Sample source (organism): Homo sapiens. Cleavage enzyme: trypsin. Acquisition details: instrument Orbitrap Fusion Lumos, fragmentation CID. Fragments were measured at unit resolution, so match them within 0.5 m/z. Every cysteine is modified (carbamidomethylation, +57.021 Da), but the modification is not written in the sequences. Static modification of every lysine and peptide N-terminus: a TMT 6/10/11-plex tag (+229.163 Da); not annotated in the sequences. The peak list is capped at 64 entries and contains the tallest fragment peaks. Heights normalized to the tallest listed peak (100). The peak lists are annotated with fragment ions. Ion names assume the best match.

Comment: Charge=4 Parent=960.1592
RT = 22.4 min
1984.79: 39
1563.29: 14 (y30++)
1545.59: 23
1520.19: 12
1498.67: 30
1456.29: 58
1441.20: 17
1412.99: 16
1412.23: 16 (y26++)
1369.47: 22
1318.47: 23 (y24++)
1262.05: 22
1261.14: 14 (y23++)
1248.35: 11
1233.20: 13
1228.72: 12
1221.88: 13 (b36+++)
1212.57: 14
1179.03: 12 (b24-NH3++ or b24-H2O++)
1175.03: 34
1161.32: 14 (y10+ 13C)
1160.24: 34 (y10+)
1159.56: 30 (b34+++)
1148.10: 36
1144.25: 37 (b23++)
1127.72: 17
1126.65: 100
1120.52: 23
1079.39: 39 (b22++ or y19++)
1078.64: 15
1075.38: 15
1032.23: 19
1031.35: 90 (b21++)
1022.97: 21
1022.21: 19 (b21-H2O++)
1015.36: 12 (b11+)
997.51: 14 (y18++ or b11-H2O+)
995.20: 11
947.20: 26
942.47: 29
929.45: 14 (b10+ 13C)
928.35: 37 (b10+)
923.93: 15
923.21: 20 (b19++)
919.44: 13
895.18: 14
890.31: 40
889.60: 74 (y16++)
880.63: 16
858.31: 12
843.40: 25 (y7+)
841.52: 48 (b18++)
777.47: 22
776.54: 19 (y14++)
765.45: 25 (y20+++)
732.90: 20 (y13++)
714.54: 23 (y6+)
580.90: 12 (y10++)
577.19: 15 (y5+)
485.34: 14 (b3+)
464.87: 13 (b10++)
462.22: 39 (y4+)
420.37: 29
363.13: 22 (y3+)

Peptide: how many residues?
The peptide has 37 residues.

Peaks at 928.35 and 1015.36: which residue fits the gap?
Observed 87.01, residue mass 87.03, matched to serine (S).

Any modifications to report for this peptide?
No, none to report.

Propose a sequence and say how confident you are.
{"SPAGGGGSGASSTNGGLHYSEPESGCSSDDEHDVGMR": "99%"}

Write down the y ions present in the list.
y3, y4, y5, y6, y7, y10, y13, y14, y16, y20, y23, y24, y26 and y30.